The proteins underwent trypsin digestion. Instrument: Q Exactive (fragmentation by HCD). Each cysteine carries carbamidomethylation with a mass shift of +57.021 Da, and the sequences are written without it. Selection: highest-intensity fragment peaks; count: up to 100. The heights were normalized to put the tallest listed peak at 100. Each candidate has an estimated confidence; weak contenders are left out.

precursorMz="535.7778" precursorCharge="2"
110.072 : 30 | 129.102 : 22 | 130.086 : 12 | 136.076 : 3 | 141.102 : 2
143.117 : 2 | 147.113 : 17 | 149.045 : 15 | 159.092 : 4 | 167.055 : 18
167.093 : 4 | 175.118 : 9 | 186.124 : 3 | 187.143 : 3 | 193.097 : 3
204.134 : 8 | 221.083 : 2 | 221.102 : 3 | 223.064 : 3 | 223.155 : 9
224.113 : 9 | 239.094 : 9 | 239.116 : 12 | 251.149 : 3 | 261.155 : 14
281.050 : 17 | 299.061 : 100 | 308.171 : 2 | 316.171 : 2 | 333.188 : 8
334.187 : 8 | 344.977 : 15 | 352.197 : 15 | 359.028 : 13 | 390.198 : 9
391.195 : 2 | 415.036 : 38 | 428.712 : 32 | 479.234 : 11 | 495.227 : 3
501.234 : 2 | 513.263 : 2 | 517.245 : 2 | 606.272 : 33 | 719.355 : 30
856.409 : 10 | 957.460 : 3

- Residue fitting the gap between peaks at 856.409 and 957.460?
  A difference of 101.051 is observed; it matches threonine (T), residue mass 101.048.

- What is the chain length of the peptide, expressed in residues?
  10 amino acid residues.

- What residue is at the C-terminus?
  K, that is, lysine.

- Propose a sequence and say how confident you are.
  ITHISEEGGK (high)

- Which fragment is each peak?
  110.072 imm H, 129.102 y1-H2O, 130.086 y1-NH3, 147.113 y1, 186.124 y2-H2O, 187.143 a2, 204.134 y2, 223.155 internal-HI-CO, 251.149 internal-HI, 261.155 y3, 334.187 b3-H2O, 352.197 b3, 390.198 y4, 428.712 y8^2, 479.234 y9^2, 501.234 y5-H2O, 606.272 y6, 719.355 y7, 856.409 y8, 957.460 y9

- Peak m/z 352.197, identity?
  It is b3 at m/z 352.197: the first 3 residues (ITH), charge 1+.

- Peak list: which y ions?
  y1, y2, y3, y4, y6, y7, y8 and y9.

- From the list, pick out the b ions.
  b3.